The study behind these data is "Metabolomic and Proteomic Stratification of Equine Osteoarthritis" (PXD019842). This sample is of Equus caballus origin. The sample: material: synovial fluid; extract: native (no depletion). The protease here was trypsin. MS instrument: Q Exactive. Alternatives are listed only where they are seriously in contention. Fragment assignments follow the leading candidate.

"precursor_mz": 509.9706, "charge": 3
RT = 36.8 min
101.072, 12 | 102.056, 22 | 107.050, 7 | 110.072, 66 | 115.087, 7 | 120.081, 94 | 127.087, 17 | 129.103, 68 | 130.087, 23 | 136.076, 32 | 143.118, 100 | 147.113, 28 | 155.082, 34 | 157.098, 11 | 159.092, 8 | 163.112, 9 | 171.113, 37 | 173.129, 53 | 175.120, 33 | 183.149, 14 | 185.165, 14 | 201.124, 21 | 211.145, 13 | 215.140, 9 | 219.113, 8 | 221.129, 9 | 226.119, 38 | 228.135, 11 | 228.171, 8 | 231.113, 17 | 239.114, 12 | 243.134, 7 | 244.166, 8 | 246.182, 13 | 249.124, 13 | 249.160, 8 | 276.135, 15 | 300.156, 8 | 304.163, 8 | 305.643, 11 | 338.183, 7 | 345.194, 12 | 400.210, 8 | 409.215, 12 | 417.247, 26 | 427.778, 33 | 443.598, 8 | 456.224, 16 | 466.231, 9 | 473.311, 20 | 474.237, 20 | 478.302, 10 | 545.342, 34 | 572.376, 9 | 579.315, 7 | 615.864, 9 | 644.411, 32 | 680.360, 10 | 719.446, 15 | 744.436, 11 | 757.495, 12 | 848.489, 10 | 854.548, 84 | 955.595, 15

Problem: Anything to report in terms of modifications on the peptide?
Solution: Negative.

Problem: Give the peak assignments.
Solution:
175.120	y_1 +R
304.163	y_2 +E
417.247	y_3 +L
545.342	y_4 +K
644.411	y_5 +V
757.495	y_6 +L
854.548	y_7 +P
427.778	y_7++
955.595	y_8 +T
478.302	y_8++
615.864	y_11++ +GAF
201.124	b_2 +IS
173.129	a_2
226.119	PGA internal
276.135	GAF internal
474.237	PGAFT internal
102.056	imm. E
120.081	imm. F

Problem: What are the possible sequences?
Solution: ISPGAFTPLVKLER
Match confidence: 0.99

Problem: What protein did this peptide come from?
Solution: Decorin (DCN, O46542), residues 121 to 134.

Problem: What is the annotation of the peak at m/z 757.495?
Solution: m/z 757.495 is labelled y_6, which refers to the last 6 residues (LVKLER), charge 1+.

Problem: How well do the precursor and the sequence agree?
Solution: The error is +5.2 ppm, given a calculated m/z of 509.9680.

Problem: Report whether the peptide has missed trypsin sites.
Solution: 1 altogether: after K11.